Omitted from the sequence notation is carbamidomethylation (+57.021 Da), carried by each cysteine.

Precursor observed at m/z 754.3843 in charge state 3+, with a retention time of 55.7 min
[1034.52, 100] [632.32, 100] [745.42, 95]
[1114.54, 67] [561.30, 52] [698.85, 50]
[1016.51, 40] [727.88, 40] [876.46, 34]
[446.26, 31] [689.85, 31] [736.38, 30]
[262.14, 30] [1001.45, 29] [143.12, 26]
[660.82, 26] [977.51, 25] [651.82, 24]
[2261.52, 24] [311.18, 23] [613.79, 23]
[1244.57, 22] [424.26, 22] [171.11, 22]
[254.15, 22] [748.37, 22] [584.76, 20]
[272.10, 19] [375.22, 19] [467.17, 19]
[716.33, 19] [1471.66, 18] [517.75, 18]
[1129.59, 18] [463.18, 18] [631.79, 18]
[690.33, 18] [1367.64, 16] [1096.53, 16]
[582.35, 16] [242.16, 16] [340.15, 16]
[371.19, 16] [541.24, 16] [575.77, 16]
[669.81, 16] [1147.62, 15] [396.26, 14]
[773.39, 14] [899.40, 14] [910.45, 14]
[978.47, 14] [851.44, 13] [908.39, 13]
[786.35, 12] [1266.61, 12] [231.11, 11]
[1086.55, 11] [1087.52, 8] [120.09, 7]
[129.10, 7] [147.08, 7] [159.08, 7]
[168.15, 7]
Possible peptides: {"AVASISAGNDDLIGTMIADAIDK": "very strong, 99%"}
Mods: none | Formula: C95H161N25O36S | Calculated monoisotopic mass: 2260.1257 Da | Matched intensity: 55% | Bonds covered: 13 of 22
Fragment ions: y1-H2O 129.10, a2 143.12, int(AS) 159.08, b2 171.11, y2 262.14, b4-H2O 311.18, int(IADA) 371.19, y3 375.22, b5-H2O 424.26, y4 446.26, y5 561.30, y6 632.32, y7 745.42, prec-H2O^3 748.37, y8 876.46, y18^2 910.45, y9 977.51, b11 1001.45, y10-H2O 1016.51, y10 1034.52, y22-H2O^2 1086.55, b12-H2O 1096.53, b12 1114.54, y11-H2O 1129.59, y11 1147.62, b14-H2O 1266.61

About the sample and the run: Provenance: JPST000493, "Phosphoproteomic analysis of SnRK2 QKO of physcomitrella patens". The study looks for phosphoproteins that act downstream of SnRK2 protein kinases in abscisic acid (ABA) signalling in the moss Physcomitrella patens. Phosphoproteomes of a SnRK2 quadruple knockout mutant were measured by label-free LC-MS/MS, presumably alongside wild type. The sample: organism: Physcomitrella patens. The digest was prepared with trypsin. Mass spectrometer used: TripleTOF 5600.